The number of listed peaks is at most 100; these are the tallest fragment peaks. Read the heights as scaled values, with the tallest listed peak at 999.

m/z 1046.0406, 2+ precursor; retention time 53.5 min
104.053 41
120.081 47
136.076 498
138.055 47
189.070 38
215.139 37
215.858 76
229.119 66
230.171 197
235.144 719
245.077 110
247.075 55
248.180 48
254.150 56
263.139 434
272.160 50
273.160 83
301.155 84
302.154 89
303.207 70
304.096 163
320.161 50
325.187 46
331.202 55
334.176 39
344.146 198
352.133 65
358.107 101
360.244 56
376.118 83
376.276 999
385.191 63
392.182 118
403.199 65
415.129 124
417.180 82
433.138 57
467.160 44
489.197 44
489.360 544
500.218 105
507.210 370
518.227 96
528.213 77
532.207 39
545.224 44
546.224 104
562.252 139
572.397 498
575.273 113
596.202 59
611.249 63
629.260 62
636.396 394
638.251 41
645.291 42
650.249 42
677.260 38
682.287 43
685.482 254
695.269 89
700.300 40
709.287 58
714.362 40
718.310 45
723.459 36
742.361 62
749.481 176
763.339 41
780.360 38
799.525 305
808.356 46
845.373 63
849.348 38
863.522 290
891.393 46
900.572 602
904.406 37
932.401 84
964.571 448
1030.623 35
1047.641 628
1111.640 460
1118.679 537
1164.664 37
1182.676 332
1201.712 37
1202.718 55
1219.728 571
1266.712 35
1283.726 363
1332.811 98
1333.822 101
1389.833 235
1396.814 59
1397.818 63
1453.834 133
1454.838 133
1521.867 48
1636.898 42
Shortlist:
  YVEDMGLTAFTNLM[+15.9949]IK[+229.1629]: 0.99
PTMs: oxidation on M14 and a TMT 6/10/11-plex tag on K16
Theoretical neutral mass: 2090.0631 Da
Intensity explained: 82%
Source protein: Murinoglobulin-1 (Mug1, P28665)
Taxon: Mus musculus
Precursor neutral mass: 2090.067 Da
Marked peaks:
376.276 → y1 +K[+229.1629]
489.360 → y2 +I
636.396 → y3 +M[+15.9949]
749.481 → y4 +L
863.522 → y5 +N
964.571 → y6 +T
1111.640 → y7 +F
1182.676 → y8 +A
1283.726 → y9 +T
1396.814 → y10 +L
1453.834 → y11 +G
263.139 → b2 +YV
392.182 → b3 +E
507.210 → b4 +D
638.251 → b5 +M
695.269 → b6 +G
808.356 → b7 +L
572.397 → y3-CH4SO
685.482 → y4-CH4SO
799.525 → y5-CH4SO
900.572 → y6-CH4SO
1047.641 → y7-CH4SO
1118.679 → y8-CH4SO
1164.664 → y8-H2O
1219.728 → y9-CH4SO
1332.811 → y10-CH4SO
1389.833 → y11-CH4SO
489.197 → b4-H2O
677.260 → b6-H2O
891.393 → b8-H2O
235.144 → a2
780.360 → a7
189.070 → internal-MG
215.139 → internal-LT
229.119 → internal-VE
245.077 → internal-ED
247.075 → internal-DM
254.150 → internal-GLT-H2O
272.160 → internal-GLT
302.154 → internal-MGL
304.096 → internal-DMG
320.161 → internal-TAF
344.146 → internal-VED
358.107 → internal-EDM-H2O
376.118 → internal-EDM
403.199 → internal-MGLT
417.180 → internal-DMGL
433.138 → internal-EDMG
104.053 → immonium M
120.081 → immonium F
136.076 → immonium Y
230.171 → tag ion
1333.822 → y10-CH4SO isotope
1397.818 → y10 isotope
1454.838 → y11 isotope

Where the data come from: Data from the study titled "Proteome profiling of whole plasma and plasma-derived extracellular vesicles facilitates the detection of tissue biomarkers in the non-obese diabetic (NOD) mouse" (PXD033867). The analysed material came from Mus musculus. Conditions of this sample: strain: NOD; fraction: HiRIEF fraction 01. Cleavage enzyme: trypsin. The instrument was Q Exactive HF, and the fragmentation method was HCD.